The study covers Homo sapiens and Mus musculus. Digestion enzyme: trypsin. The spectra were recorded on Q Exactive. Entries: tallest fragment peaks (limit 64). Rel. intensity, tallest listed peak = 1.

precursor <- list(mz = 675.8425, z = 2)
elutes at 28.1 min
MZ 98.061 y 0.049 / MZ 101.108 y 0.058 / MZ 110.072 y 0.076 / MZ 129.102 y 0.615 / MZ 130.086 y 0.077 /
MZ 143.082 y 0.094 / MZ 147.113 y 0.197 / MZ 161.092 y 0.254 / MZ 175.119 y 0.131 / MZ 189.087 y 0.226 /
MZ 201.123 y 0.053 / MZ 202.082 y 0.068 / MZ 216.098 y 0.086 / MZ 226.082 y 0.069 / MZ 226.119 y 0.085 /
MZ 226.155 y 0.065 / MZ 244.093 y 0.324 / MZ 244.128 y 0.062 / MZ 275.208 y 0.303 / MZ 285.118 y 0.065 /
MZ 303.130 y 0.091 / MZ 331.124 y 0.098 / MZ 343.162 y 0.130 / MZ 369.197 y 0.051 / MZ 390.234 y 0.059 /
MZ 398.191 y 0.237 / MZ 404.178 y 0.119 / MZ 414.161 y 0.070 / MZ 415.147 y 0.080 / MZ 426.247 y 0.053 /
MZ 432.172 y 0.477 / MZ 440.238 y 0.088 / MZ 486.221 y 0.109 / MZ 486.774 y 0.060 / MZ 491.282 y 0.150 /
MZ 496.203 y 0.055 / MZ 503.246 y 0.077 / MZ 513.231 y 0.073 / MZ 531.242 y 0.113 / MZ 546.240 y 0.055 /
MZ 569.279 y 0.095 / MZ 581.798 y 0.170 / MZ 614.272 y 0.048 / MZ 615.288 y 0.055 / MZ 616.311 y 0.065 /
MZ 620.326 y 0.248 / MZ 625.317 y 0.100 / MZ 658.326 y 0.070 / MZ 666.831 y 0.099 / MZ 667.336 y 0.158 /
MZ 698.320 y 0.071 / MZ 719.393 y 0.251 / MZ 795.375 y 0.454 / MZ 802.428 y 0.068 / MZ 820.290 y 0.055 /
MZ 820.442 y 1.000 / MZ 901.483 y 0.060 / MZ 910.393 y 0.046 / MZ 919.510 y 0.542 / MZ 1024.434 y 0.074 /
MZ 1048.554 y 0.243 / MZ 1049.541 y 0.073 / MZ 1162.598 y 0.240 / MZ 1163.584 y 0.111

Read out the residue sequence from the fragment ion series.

Precursor at m/z 675.8425 and 2+, hence neutral mass 1349.670 Da.

The y ladder begins at 19.018 (water plus a proton) and is read from the C-terminus:
y1 147.113: +128.095 = K
y2 275.208: +128.095 = K
y3 390.234: +115.026 = D
y4 491.282: +101.048 = T
y5 620.326: +129.044 = E
y6 719.393: +99.067 = V
y7 820.442: +101.049 = T
y8 919.510: +99.068 = V
y9 1048.554: +129.044 = E
y10 1162.598: +114.044 = N
Remainder from the last y ion to MH+: 188.08 = a gap that could be G + M, or S + T

In the b series, reading runs from the N-terminus and begins at a proton (1.007):
b2 189.087: +188.080 = a gap that could be G + M, or S + T
b3 303.130: +114.043 = N
b4 432.172: +129.042 = E
b5 531.242: +99.070 = V

From these steps alone: {188.080}NEVTVETDKK.

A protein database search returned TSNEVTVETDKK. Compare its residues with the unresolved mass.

TS weighs 188.080, for the gap of 188.080.
Calculated mass 1349.667 Da; observed 1349.670 Da.

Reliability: 0.99
Ions assigned:
820.442 → y7
129.102 → y1-H2O
919.510 → y8
432.172 → b4
244.093 → int. NE
275.208 → y2
161.092 → a2
719.393 → y6
620.326 → y5
1048.554 → y9
1162.598 → y10
189.087 → b2
147.113 → y1
581.798 → y10++
667.336 → precursor-H2O++ isotope
491.282 → y4
343.162 → int. NEV
404.178 → a4
531.242 → b5
625.317 → y11++
666.831 → precursor-H2O++
331.124 → int. SNE
303.130 → b3
216.098 → int. NE-CO
415.147 → b4-NH3
130.086 → y1-NH3
503.246 → a5
513.231 → b5-H2O
414.161 → b4-H2O
226.082 → int. NE-H2O
202.082 → int. SN
802.428 → y7-H2O
616.311 → y11-H2O++
285.118 → b3-H2O
244.128 → int. DK
390.234 → y3
101.108 → K immonium
201.123 → int. VT
614.272 → b6-H2O
Probable second peptide in the scan: KSTPKEETVNDPEEAGHR/3 at m/z 675.33, with y1 175.119, y3 369.197, y4 440.238, y5 569.279, y6 698.320, y7 795.375